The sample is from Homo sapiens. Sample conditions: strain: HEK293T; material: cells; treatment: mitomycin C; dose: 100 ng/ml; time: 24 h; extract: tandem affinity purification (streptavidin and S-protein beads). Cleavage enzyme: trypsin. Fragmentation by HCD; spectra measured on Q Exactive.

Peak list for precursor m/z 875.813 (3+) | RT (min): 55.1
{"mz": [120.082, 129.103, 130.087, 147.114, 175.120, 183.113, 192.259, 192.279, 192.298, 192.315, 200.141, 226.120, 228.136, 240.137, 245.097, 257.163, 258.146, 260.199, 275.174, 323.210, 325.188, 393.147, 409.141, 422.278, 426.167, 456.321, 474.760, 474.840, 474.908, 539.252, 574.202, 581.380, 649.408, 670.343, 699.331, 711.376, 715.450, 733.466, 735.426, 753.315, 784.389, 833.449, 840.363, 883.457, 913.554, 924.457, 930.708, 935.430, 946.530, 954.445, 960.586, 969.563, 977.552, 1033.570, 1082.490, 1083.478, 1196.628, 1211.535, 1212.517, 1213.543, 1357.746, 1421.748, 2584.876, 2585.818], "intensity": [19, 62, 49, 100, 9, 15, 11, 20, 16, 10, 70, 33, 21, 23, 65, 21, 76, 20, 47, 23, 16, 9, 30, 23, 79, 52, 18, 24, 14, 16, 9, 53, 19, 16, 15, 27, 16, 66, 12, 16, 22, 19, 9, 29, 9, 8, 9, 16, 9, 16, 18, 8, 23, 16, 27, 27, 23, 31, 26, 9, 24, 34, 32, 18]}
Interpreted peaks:
129.10 y(1)-H2O
130.09 y(1)-NH3
147.11 y(1)
200.14 a(2)
228.14 b(2)
260.20 y(2)
323.21 internal PPK
325.19 b(3)
422.28 internal PPKV
456.32 y(4)
649.41 b(6)
711.38 y(12)²⁺
833.45 y(7)
946.53 y(8)
960.59 b(9)
969.56 y(9)-CH4SO
1033.57 y(9)
1196.63 y(10)
1357.75 y(12)-CH4SO
1421.75 y(12)
Candidate sequences: {"NLPPKVPITPM(ox)PQYSIM(ox)ETPVLK": "99%"}
Molecular formula: C120H197N27O34S2
Calculated monoisotopic mass: 2624.3958 Da
Share of listed intensity explained: 37%
Bonds covered: 12 of 22
Source protein: Structure-specific endonuclease subunit SLX4 (SLX4, Q8IY92)
Position in protein: 1553-1575
Organism: Homo sapiens
Neutral mass: 2624.417 Da
Stretches of unproven order: N1-L2, P4-V6, P7-T9, P10-M11, P12-Q13, M17-T19, P20-V21